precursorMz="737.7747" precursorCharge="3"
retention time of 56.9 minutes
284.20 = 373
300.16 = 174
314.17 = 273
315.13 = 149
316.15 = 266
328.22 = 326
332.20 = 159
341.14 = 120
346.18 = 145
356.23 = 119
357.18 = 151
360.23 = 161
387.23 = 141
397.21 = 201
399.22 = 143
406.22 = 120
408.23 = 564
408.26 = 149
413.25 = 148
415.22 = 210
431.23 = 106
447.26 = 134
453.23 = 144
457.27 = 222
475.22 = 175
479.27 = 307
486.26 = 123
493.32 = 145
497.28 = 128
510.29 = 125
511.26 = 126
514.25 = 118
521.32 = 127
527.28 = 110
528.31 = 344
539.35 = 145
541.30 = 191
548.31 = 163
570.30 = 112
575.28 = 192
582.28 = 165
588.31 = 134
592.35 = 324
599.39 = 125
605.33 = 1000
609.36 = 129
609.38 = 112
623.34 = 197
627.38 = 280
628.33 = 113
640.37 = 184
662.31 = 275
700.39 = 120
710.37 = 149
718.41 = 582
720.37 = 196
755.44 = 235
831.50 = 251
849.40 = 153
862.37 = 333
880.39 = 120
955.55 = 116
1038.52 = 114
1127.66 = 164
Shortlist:
#1 TLLEAVQSIKPTVLIGTSGVGK (99%)
Formula: C99H175N25O31; Theoretical neutral mass: 2210.2886 Da; Error: +6.2 ppm; Intensity explained: 38%; Protein: Malic enzyme (LOC123427242, A0A287F096); Location: 381-402; Measured neutral mass: 2210.302 Da; Order taken from the database: T1-L3, S8-I9, K10-V13, G19-K22
Annotation:
284.20 = 373 int(LIG)
300.16 = 174 int(EAV)
314.17 = 273 unassigned
315.13 = 149 unassigned
316.15 = 266 unassigned
328.22 = 326 b3
332.20 = 159 unassigned
341.14 = 120 unassigned
346.18 = 145 unassigned
356.23 = 119 unassigned
357.18 = 151 unassigned
360.23 = 161 y4
387.23 = 141 unassigned
397.21 = 201 unassigned
399.22 = 143 unassigned
406.22 = 120 unassigned
408.23 = 564 unassigned
408.26 = 149 unassigned
413.25 = 148 unassigned
415.22 = 210 unassigned
431.23 = 106 unassigned
447.26 = 134 y5
453.23 = 144 unassigned
457.27 = 222 b4
475.22 = 175 unassigned
479.27 = 307 unassigned
486.26 = 123 unassigned
493.32 = 145 unassigned
497.28 = 128 unassigned
510.29 = 125 b5-H2O
511.26 = 126 unassigned
514.25 = 118 unassigned
521.32 = 127 unassigned
527.28 = 110 unassigned
528.31 = 344 b5
539.35 = 145 unassigned
541.30 = 191 unassigned
548.31 = 163 y6
570.30 = 112 unassigned
575.28 = 192 unassigned
582.28 = 165 unassigned
588.31 = 134 y7-NH3
592.35 = 324 unassigned
599.39 = 125 unassigned
605.33 = 1000 y7
609.36 = 129 b6-H2O
609.38 = 112 unassigned
623.34 = 197 unassigned
627.38 = 280 b6
628.33 = 113 unassigned
640.37 = 184 unassigned
662.31 = 275 unassigned
700.39 = 120 y8-H2O
710.37 = 149 unassigned
718.41 = 582 y8
720.37 = 196 unassigned
755.44 = 235 b7
831.50 = 251 y9
849.40 = 153 unassigned
862.37 = 333 unassigned
880.39 = 120 unassigned
955.55 = 116 b9
1038.52 = 114 unassigned
1127.66 = 164 unassigned

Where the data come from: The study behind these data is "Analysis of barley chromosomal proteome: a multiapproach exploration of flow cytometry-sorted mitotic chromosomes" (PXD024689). Sample from Hordeum vulgare. Proteolysis was carried out with trypsin. Data were collected on maXis.